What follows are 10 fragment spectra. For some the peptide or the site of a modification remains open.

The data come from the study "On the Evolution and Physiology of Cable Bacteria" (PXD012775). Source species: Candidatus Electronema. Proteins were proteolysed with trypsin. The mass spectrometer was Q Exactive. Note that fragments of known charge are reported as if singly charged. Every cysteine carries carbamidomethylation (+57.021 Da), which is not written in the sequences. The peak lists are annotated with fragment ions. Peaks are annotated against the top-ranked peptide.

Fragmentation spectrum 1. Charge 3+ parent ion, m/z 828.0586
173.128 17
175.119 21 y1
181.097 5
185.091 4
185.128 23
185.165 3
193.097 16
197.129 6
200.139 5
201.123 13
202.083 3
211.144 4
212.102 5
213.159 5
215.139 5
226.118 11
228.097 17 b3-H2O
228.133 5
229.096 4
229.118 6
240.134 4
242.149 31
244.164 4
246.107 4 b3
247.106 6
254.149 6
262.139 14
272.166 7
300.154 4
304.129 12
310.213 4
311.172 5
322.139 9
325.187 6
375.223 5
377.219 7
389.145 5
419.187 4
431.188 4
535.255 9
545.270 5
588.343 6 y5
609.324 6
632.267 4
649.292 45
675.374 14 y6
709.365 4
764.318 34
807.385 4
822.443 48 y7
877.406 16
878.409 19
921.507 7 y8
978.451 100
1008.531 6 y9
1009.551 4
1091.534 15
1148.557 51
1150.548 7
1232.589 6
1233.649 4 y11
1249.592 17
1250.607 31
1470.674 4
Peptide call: SSAVEANDSQNSGPQSVFSSLNVR with an M+2 precursor
Match confidence: fair, 80%

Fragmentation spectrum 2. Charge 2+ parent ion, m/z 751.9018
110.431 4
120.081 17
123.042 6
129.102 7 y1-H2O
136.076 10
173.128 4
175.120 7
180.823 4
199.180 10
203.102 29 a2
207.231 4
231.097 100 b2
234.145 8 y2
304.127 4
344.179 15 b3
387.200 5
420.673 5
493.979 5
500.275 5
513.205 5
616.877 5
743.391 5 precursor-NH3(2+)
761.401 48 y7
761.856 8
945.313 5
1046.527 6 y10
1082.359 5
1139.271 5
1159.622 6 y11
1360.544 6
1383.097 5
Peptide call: TEIIDGIPTVTESK
Match confidence: good, 90%

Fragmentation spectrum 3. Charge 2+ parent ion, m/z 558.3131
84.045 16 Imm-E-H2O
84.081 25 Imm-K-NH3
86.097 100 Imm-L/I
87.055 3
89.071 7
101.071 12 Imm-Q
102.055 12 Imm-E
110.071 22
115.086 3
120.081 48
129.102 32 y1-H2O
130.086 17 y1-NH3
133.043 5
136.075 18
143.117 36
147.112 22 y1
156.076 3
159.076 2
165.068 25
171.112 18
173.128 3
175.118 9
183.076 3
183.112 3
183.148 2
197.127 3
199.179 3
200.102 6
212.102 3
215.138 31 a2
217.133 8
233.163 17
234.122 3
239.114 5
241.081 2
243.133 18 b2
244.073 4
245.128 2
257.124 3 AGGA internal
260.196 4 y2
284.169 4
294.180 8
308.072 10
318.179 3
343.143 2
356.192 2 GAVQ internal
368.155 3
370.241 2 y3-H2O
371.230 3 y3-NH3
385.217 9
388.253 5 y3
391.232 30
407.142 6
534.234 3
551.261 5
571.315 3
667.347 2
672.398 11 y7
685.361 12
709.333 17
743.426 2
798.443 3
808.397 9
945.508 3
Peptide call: IEEAGGAVQIK with an M+1 precursor
Match confidence: tentative, 55%

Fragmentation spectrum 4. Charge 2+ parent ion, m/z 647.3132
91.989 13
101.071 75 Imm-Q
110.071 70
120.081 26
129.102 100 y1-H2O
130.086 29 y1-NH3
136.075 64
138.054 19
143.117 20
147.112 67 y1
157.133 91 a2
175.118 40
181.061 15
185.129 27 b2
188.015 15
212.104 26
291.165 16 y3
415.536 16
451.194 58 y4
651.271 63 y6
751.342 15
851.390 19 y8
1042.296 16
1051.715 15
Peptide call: ALQESIAECGSK with an M+1 precursor
Match confidence: firm, 99%

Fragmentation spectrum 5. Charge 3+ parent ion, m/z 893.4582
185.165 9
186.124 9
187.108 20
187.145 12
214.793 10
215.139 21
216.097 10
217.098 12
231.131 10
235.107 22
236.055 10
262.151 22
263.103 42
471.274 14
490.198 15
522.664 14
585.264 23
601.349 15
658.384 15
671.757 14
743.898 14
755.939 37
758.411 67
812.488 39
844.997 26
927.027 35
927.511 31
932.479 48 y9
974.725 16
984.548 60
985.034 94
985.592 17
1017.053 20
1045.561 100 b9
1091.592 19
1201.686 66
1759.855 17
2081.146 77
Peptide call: TMEILKETVKDIGAESVNGDESIAK with an M+1 precursor
Match confidence: speculative, 30%

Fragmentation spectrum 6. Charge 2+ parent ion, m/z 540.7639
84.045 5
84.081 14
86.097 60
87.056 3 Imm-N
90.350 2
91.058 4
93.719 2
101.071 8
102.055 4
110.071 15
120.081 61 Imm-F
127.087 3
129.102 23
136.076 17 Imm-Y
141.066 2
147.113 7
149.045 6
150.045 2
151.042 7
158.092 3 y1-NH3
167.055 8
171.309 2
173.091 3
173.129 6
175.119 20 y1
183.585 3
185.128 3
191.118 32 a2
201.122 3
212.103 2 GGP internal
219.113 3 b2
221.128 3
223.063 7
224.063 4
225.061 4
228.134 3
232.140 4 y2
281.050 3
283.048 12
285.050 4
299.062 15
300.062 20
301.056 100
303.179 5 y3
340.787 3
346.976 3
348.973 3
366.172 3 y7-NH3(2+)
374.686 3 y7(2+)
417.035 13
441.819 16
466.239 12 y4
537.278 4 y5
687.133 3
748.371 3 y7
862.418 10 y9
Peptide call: AFGGPNAYAGR
Match confidence: good, 90%

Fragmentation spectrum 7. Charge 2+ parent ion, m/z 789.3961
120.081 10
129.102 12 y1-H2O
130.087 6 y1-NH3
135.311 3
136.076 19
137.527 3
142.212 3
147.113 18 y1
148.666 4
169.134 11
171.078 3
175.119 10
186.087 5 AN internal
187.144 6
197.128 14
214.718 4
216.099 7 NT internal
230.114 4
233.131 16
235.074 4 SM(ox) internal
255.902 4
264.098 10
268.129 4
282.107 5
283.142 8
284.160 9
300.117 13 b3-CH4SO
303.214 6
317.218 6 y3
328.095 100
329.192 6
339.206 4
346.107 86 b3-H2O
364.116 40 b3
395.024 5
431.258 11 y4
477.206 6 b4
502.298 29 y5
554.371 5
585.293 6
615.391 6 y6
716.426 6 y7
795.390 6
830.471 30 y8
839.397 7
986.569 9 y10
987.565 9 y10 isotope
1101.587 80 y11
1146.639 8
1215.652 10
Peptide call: ESM(ox)LN(deam)GVNTLANAVK
Match confidence: good, 90%

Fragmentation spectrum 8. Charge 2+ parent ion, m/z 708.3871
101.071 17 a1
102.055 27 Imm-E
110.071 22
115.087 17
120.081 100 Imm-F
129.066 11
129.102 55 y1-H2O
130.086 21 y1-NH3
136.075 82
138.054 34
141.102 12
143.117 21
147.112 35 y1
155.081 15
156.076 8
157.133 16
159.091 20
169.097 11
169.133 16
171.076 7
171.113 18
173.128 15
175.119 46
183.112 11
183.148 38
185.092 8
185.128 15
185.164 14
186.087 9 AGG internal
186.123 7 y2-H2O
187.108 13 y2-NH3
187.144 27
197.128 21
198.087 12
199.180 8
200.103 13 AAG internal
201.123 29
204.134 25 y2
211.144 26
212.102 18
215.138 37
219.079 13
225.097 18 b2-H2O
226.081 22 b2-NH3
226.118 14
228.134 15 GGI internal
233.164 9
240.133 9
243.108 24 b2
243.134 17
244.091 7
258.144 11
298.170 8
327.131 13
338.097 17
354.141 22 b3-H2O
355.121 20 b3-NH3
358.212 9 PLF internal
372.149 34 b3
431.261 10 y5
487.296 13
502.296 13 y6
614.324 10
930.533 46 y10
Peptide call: QNEIPLFAAGGIGK with an M+1 precursor
Match confidence: firm, 99%

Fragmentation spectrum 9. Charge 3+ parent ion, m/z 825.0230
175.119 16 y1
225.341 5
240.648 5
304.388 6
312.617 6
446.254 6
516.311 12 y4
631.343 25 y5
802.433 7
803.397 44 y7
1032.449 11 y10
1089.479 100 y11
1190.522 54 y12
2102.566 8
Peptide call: GANGAVEHM(ox)GDNLTGGGDGDDEVIR with an M+1 precursor
Match confidence: tentative, 45%
Alternative assignments: GAN(deam)GAVEHM(ox)GDNLTGGGDGDDEVIR - speculative, 35%

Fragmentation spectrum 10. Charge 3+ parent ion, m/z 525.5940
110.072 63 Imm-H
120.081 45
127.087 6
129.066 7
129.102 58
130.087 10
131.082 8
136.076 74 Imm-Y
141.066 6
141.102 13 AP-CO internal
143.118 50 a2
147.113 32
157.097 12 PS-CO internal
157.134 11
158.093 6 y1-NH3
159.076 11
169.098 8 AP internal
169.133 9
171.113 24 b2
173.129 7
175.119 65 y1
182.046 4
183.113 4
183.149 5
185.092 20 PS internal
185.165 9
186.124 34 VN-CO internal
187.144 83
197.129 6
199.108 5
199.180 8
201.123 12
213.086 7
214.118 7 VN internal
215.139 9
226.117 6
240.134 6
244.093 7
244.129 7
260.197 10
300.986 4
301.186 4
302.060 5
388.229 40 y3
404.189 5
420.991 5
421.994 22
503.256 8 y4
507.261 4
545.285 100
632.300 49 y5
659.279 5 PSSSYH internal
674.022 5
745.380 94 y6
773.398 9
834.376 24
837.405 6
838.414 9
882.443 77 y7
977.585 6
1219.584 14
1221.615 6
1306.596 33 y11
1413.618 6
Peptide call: VAPSSSYHLEDVNR with an M+1 precursor
Match confidence: firm, 99%